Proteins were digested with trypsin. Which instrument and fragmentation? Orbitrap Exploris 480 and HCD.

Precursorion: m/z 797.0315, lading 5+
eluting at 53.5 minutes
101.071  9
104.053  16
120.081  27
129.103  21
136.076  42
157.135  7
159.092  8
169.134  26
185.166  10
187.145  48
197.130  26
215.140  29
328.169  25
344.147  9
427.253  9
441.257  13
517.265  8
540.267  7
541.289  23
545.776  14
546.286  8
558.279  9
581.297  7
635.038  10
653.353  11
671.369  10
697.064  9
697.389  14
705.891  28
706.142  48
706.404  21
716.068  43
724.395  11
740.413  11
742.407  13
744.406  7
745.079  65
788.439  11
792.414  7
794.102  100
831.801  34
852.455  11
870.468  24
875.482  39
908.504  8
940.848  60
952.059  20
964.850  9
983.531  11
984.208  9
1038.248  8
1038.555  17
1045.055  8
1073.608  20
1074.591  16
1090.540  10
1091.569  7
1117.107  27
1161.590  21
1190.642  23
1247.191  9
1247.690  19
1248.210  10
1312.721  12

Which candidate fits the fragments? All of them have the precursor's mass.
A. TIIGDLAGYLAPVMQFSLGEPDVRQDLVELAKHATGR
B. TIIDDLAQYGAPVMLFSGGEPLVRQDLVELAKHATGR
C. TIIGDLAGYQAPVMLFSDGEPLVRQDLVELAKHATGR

Answer: B

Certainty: very strong, 99%
Peak assignments: 541.29 -> y5, 740.41 -> y7, 427.25 -> y8++, 952.06 -> y17++, 635.04 -> y17+++, 697.06 -> y19+++, 1073.61 -> y20++, 716.07 -> y20+++, 1117.11 -> y21++, 745.08 -> y21+++, 1190.64 -> y22++, 794.10 -> y22+++, 1247.19 -> y23++, 831.80 -> y23+++, 1312.72 -> y24++, 875.48 -> y24+++, 908.50 -> y25+++, 940.85 -> y26+++, 983.53 -> y28+++, 215.14 -> b2, 558.28 -> b5, 671.37 -> b6, 742.41 -> b7, 870.47 -> b8, 1090.54 -> b10, 1161.59 -> b11, 788.44 -> y14-H2O++, 197.13 -> b2-H2O, 540.27 -> b5-H2O, 653.35 -> b6-H2O, 724.40 -> b7-H2O, 852.46 -> b8-H2O, 187.15 -> a2, 328.17 -> internal-PVM, 344.15 -> internal-IDD, 441.26 -> internal-PVML, 101.07 -> imm. Q, 104.05 -> imm. M, 120.08 -> imm. F, 136.08 -> imm. Y, 1247.69 -> y23++ iso1